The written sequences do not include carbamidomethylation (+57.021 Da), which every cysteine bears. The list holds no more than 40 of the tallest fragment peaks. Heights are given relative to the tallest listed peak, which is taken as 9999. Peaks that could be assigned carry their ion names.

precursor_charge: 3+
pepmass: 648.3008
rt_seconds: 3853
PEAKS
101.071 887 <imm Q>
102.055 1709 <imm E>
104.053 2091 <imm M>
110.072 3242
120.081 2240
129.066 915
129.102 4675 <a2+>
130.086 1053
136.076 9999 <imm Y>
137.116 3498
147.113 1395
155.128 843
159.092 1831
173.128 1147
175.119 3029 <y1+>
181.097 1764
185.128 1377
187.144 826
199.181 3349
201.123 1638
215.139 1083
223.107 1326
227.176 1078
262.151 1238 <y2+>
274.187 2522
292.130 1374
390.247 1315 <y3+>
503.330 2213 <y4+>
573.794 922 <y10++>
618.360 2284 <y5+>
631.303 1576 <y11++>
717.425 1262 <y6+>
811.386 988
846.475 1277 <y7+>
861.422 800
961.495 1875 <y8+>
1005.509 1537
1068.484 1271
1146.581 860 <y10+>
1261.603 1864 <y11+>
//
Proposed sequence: VGMGSSYN[Deamidated]GQDEVDIKSR, 99%
Modified residues: deamidation on N8
Chemical formula: C79H127N23O32S
Error: +3.5 ppm
Intensity explained: 51%
From protein: Alpha-ketoglutarate-dependent dioxygenase FTO (FTO, Q9C0B1)
Organism: Homo sapiens

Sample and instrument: The biological source of the sample is Homo sapiens. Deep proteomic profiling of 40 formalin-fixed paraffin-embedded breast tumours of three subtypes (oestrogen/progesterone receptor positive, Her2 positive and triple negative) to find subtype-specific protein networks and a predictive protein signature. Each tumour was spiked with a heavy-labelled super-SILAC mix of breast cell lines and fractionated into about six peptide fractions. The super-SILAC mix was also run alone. Sample conditions: material: breast tumour tissue (FFPE) spiked with super-SILAC mix. Digest: trypsin. Fragmentation type: HCD.